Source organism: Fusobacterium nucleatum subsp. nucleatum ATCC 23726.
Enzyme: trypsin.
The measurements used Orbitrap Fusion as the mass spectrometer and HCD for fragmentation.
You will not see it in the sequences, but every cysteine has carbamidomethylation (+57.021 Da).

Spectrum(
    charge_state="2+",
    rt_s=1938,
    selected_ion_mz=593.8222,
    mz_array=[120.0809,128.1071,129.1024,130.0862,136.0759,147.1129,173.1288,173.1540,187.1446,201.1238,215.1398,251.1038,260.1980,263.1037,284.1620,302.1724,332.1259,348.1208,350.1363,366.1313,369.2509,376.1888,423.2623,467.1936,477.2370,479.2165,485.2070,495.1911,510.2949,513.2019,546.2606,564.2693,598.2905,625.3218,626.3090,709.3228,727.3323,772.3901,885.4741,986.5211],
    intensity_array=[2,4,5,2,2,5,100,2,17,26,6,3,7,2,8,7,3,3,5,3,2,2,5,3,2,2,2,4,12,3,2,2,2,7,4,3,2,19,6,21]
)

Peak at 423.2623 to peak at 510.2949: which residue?
Gap of 87.0326 observed, consistent with residue mass 87.0320 for serine (S).

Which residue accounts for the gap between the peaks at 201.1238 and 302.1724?
gap=101.0486; residue=threonine (T); residue mass=101.0477

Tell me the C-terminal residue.
K = lysine.

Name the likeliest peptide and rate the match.
  TVTLFDSYIK (0.99)

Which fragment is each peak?
120.0809 Imm-F; 129.1024 y1-H2O; 130.0862 y1-NH3; 136.0759 Imm-Y; 147.1129 y1; 173.1288 a2; 187.1446 int TL-CO; 201.1238 b2; 215.1398 int TL; 251.1038 int SY; 260.1980 y2; 263.1037 int FD; 284.1620 b3-H2O; 302.1724 b3; 332.1259 int FDS-H2O; 348.1208 int DSY-H2O; 350.1363 int FDS; 366.1313 int DSY; 376.1888 int LFD; 423.2623 y3; 477.2370 int TLFD; 479.2165 int DSYI; 510.2949 y4; 513.2019 int FDSY; 625.3218 y5; 772.3901 y6; 885.4741 y7; 986.5211 y8